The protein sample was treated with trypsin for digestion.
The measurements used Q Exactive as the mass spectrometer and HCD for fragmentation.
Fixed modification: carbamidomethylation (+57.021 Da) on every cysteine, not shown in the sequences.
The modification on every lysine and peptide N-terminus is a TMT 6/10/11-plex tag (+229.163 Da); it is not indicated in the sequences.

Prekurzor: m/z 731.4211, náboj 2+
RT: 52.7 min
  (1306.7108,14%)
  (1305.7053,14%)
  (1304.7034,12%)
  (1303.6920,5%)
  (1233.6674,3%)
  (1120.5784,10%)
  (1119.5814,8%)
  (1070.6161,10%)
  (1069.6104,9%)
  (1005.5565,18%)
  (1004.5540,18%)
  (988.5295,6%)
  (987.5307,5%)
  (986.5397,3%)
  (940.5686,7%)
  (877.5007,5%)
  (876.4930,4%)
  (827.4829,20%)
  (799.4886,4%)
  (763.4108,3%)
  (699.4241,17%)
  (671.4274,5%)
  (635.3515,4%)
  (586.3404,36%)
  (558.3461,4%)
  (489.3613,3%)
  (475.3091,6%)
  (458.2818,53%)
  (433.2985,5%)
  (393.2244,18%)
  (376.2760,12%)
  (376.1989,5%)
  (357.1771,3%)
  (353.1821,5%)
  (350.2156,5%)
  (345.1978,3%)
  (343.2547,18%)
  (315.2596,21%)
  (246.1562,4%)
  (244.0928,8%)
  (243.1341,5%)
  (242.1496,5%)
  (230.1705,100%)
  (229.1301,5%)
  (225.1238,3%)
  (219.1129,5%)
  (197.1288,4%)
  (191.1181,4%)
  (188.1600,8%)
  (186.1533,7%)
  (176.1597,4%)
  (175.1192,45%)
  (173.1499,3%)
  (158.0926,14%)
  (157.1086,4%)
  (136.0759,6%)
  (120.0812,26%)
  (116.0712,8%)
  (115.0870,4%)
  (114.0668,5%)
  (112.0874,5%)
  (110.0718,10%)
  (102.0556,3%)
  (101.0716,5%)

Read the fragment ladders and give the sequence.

The precursor is at m/z 731.4211, its charge is 2+, and its neutral mass is 1460.828 Da.

y-ion ladder, read starting at the C-terminus, from H2O plus a proton (19.018):
y1 175.1192: +156.1014 = R
y2 246.1562: +71.0370 = A
y3 393.2244: +147.0682 = F
y5 635.3515: +242.1271 = a gap (could be E + L/I, in either order)
y6 763.4108: +128.0593 = Q
y7 876.4930: +113.0822 = L/I
y8 1004.5540: +128.0610 = Q
y9 1119.5814: +115.0274 = D
The gap from the last y ion to the whole peptide (MH+) is 342.25, which corresponds to L/I with the terminal +229.16

Reading from the N-terminal end, the b series starts at a proton (1.007):
b1 343.2547: +342.2474 = L/I with the terminal +229.16
b2 458.2818: +115.0271 = D
b3 586.3404: +128.0586 = Q
b4 699.4241: +113.0837 = L/I
b5 827.4829: +128.0588 = Q
b6 940.5686: +113.0857 = L/I
b7 1069.6104: +129.0418 = E
The whole peptide (MH+ - H2O) lies 374.21 above the last b ion, matching residues left unassigned

IDQLQLEFAR is the matched peptide, and its calculated mass is 1460.819 Da. The ladders do not distinguish L from I.

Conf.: very high, 99%
Annotation: 101.0716: immonium Q | 102.0556: immonium E | 112.0874: immonium R-NH3 | 120.0812: immonium F | 157.1086: y1-H2O | 158.0926: y1-NH3 | 175.1192: y1 | 191.1181: int FA-CO | 219.1129: int FA | 225.1238: int LE-H2O | 229.1301: y2-NH3 | 230.1705: tag ion | 242.1496: int QL | 243.1341: int LE | 244.0928: int DQ | 246.1562: y2 | 315.2596: a1 | 343.2547: b1 | 357.1771: int DQL | 376.1989: y3-NH3 | 393.2244: y3 | 458.2818: b2 | 558.3461: a3 | 586.3404: b3 | 635.3515: y5 | 671.4274: a4 | 699.4241: b4 | 763.4108: y6 | 799.4886: a5 | 827.4829: b5 | 876.4930: y7 | 940.5686: b6 | 986.5397: y8-H2O | 987.5307: y8-NH3 | 988.5295: y8-NH3 M+1 | 1004.5540: y8 | 1005.5565: y8 M+1 | 1069.6104: b7 | 1070.6161: b7 M+1 | 1119.5814: y9 | 1120.5784: y9 M+1